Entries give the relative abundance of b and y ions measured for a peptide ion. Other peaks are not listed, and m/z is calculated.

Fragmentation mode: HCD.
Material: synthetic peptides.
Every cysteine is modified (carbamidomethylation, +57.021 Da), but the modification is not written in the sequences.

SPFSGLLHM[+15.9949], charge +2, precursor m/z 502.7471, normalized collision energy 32
166.05; 30.0 "y1"
185.09; 59.0 "b2"
303.11; 69.0 "y2"
332.16; 23.0 "b3"
416.20; 22.0 "y3"
419.19; 7.0 "b4"
420.22; 3.0 "b8^2"
459.23; 41.0 "y8^2"
529.28; 6.0 "y4"
586.30; 37.0 "y5"
589.30; 5.0 "b6"
673.33; 100.0 "y6"
702.38; 3.0 "b7"
820.40; 67.0 "y7"

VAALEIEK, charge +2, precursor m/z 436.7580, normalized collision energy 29
147.11; 5.0 "y1"
171.11; 49.0 "b2"
242.15; 8.0 "b3"
276.16; 15.0 "y2"
316.19; 1.0 "y5^2"
389.24; 19.0 "y3"
518.28; 17.0 "y4"
631.37; 24.0 "y5"
702.40; 100.0 "y6"
773.44; 79.0 "y7"

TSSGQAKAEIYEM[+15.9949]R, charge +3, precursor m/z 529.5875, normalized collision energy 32
175.12; 6.0 "y1"
189.09; 41.0 "b2"
307.63; 8.0 "y4^2"
322.15; 19.0 "y2"
364.18; 1.0 "y5^2"
430.71; 1.0 "b9^2"
451.20; 21.0 "y3"
528.26; 13.0 "y8^2"
563.78; 15.0 "y9^2"
614.26; 51.0 "y4"
627.81; 6.0 "y10^2"
656.32; 31.0 "y11^2"
699.84; 100.0 "y12^2"
727.34; 21.0 "y5"
731.37; 4.0 "b8"
743.35; 41.0 "y13^2"
856.39; 19.0 "y6"
860.41; 13.0 "b9"
927.42; 39.0 "y7"
973.49; 3.0 "b10"
1055.52; 11.0 "y8"
1126.56; 7.0 "y9"

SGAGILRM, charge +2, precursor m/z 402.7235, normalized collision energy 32
145.06; 54.0 "b2"
150.06; 1.0 "y1"
216.10; 9.0 "b3"
266.67; 2.0 "y4^2"
273.12; 8.0 "b4"
306.16; 9.0 "y2"
419.24; 44.0 "y3"
532.33; 18.0 "y4"
589.35; 100.0 "y5"
660.39; 37.0 "y6"
717.41; 21.0 "y7"

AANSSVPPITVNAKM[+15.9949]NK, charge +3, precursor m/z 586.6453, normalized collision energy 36
143.08; 12.0 "b2"
147.11; 3.0 "y1"
257.12; 6.0 "b3"
261.16; 5.0 "y2"
344.16; 3.0 "b4"
408.19; 6.0 "y3"
461.24; 3.0 "y8^2"
517.79; 2.0 "y9^2"
536.29; 3.0 "y4"
566.31; 23.0 "y10^2"
607.32; 5.0 "y5"
614.84; 100.0 "y11^2"
664.37; 2.0 "y12^2"
721.37; 10.0 "y6"
820.43; 6.0 "y7"
921.48; 11.0 "y8"
1034.57; 3.0 "y9"
1131.62; 13.0 "y10"
1228.67; 9.0 "y11"

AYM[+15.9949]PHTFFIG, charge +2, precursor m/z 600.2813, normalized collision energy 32
189.12; 48.0 "y2"
359.15; 4.0 "b6^2"
382.14; 16.0 "b3"
432.69; 7.0 "b7^2"
483.23; 18.0 "y8^2"
506.22; 2.0 "b8^2"
616.25; 10.0 "b5"
717.30; 21.0 "b6"
721.37; 11.0 "y6"
818.42; 15.0 "y7"
864.37; 54.0 "b7"
965.45; 10.0 "y8"
1011.44; 100.0 "b8"

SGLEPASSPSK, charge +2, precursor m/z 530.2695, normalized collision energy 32
145.06; 3.0 "b2"
147.11; 2.0 "y1"
234.14; 2.0 "y2"
258.14; 28.0 "b3"
331.20; 17.0 "y3"
337.18; 15.0 "y7^2"
387.19; 8.0 "b4"
418.23; 7.0 "y4"
505.26; 9.0 "y5"
576.30; 6.0 "y6"
673.35; 100.0 "y7"
802.39; 14.0 "y8"
915.48; 2.0 "y9"

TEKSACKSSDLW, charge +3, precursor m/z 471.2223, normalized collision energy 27
205.10; 100.0 "y1"
231.10; 20.8 "b2"
318.18; 3.8 "y2"
359.19; 5.7 "b3"
446.22; 7.6 "b4"
490.23; 7.6 "b9^2"
517.26; 7.6 "b5"
547.74; 56.6 "b10^2"
591.28; 20.8 "y10^2"
604.28; 30.2 "b11^2"
677.29; 9.4 "b6"
805.39; 5.7 "b7"
1094.48; 3.8 "b10"

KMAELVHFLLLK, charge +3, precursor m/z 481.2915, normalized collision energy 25
147.11; 38.0 "y1"
260.14; 2.0 "b2"
260.20; 12.0 "y2"
373.28; 7.0 "y3"
385.75; 39.0 "y6^2"
405.22; 22.0 "b7^2"
435.28; 7.0 "y7^2"
460.22; 4.0 "b4"
478.75; 16.0 "b8^2"
486.36; 11.0 "y4"
491.83; 9.0 "y8^2"
535.30; 26.0 "b9^2"
556.35; 7.0 "y9^2"
573.31; 13.0 "b5"
591.87; 43.0 "y10^2"
633.43; 29.0 "y5"
648.38; 12.0 "b11^2"
657.39; 100.0 "y11^2"
672.37; 17.0 "b6"
770.49; 29.0 "y6"
809.43; 2.0 "b7"
869.56; 9.0 "y7"
982.64; 6.0 "y8"
1069.59; 2.0 "b9"
1111.69; 2.0 "y9"
1182.67; 2.0 "b10"

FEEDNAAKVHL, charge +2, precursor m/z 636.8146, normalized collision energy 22
269.16; 25.0 "y2"
277.12; 37.5 "b2"
498.76; 37.5 "y9^2"
563.28; 12.5 "y10^2"
571.27; 100.0 "b10^2"
752.44; 12.5 "y7"
867.47; 12.5 "y8"
996.51; 25.0 "y9"
1004.47; 25.0 "b9"

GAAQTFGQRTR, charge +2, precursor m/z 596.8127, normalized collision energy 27
129.07; 21.0 "b2"
175.12; 95.1 "y1"
200.10; 100.0 "b3"
276.17; 42.0 "y2"
328.16; 29.6 "b4"
382.71; 22.2 "y6^2"
429.21; 38.3 "b5"
432.27; 14.8 "y3"
497.26; 39.5 "y8^2"
532.78; 64.2 "y9^2"
568.30; 17.3 "y10^2"
617.35; 21.0 "y5"
764.42; 23.5 "y6"
865.46; 28.4 "y7"
917.46; 29.6 "b9"
1018.51; 61.7 "b10"

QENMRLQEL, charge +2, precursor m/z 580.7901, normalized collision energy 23
132.10; 51.6 "y1"
258.11; 48.4 "b2"
261.14; 43.8 "y2"
372.15; 3.1 "b3"
386.69; 15.6 "b6^2"
389.20; 15.6 "y3"
450.72; 21.9 "b7^2"
452.24; 4.7 "y7^2"
502.29; 9.4 "y4"
503.19; 3.1 "b4"
515.24; 87.5 "b8^2"
658.39; 37.5 "y5"
659.29; 12.5 "b5"
772.38; 37.5 "b6"
789.43; 25.0 "y6"
900.44; 56.2 "b7"
903.47; 100.0 "y7"
1029.48; 10.9 "b8"
1032.51; 23.4 "y8"